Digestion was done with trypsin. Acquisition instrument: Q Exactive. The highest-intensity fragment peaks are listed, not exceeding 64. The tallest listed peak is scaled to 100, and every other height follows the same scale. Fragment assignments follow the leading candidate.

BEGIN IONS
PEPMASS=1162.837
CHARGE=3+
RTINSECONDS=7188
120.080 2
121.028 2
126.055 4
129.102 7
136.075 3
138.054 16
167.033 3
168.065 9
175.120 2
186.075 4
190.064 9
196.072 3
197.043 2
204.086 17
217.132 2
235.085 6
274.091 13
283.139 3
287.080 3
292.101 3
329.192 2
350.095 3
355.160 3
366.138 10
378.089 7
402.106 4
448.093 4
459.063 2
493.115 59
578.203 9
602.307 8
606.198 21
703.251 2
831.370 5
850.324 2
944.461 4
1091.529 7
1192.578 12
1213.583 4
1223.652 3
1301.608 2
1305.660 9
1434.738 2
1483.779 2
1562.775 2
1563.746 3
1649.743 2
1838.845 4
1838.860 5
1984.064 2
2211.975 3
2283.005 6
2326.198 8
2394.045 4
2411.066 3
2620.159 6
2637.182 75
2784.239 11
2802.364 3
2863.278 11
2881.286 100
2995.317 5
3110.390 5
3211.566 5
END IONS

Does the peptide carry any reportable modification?
Yes, the following: carbamidomethylation on the N-terminus, carbamidomethylation on C1, carbamidomethylation on C2, carbamidomethylation on C11, carbamidomethylation on C12 and carbamidomethylation on C25.

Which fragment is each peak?
120.08 immonium F, 175.12 y1, 190.06 a1, 329.19 y3, 350.10 a2, 355.16 PEQ internal, 378.09 b2, 493.12 b3, 578.20 a4, 602.31 y5, 606.20 b4, 703.25 b5, 831.37 y7, 850.32 b6, 944.46 y8, 1091.53 y9, 1192.58 y10, 1305.66 y11, 1562.78 y13, 2211.98 y18, 2283.01 y19, 2394.05 y20-NH3, 2411.07 y20, 2620.16 y22-NH3, 2637.18 y22, 2784.24 y23, 2863.28 y24-H2O, 2881.29 y24

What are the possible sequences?
(+57.02)-C(+57.02)C(+57.02)DLPFPEQAC(+57.02)C(+57.02)AEEEKLTFINDLC(+57.02)GPR, 90%

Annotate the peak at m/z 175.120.
Peak at m/z 175.120, assigned y1: the last residue (R), charge 1+.

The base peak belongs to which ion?
Peak m/z 2881.286 -> y24: the last 24 residues (PFPEQACCAEEEKLTFINDLCGPR), charge 1+.

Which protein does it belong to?
Extracellular matrix protein 1 (ECM1, Q16610), residues 449 to 476.